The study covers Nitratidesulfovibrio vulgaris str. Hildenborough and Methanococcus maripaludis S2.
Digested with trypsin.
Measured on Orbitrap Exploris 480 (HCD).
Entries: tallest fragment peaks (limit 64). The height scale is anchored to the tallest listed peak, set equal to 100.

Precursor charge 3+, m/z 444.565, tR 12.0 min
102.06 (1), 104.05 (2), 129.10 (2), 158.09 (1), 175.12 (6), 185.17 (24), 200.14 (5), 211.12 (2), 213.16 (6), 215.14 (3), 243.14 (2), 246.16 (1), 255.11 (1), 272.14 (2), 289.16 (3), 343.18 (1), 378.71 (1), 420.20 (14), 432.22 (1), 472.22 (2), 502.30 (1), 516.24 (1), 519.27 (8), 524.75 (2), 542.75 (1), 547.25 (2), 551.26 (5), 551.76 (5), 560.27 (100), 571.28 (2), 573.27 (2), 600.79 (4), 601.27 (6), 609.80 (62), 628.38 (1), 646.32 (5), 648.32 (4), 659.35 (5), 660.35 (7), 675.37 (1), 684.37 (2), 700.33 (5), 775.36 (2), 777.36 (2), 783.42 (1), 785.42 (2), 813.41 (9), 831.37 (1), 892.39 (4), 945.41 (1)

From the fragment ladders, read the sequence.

The precursor at m/z 444.565 with charge 3+ has a neutral mass of 1330.673 Da.

The y ions, taken from the C-terminus, build up from water plus a proton (19.018):
y1 175.12: +156.10 = R
y2 289.16: +114.04 = N
y3 420.20: +131.04 = M
y4 519.27: +99.07 = V
y5 648.32: +129.05 = E
y6 777.36: +129.04 = E
y7 892.39: +115.03 = D
Last y ion to MH+: 439.29 = residues left unassigned

b series, N-terminal residue first, counted from a proton (1.007):
b2 213.16: +212.15 = a gap that may be L/I + V (this step gives no order)
b ion 684.37: +471.21 = residues left unassigned
b ion 813.41: +129.04 = E

From b 213.16, y 892.39 and the neutral mass: 227.14 = a gap that may be A + R, or L/I + N, or Q + V (this step gives no order)

Combined: [212.15 Da][227.14 Da]DEEVMNR. These steps give only the mass of each gap.

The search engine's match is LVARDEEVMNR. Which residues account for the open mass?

212.15 Da is LV, whose residues add up to 212.152.
227.14 Da is AR, whose residues add up to 227.138.
Peptide mass: 1330.666 Da (calculated).

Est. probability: 99%
Fragment ions:
102.06 imm E
104.05 imm M
158.09 y1-NH3
175.12 y1
185.17 a2
213.16 b2
272.14 y2-NH3
289.16 y2
343.18 int ARD
420.20 y3
472.22 int ARDE
516.24 y8-NH3 2+
519.27 y4
524.75 y8 2+
551.26 y9-H2O 2+
551.76 y9-NH3 2+
560.27 y9 2+
600.79 y10-H2O 2+
609.80 y10 2+
648.32 y5
684.37 b6
777.36 y6
785.42 a7
813.41 b7
892.39 y7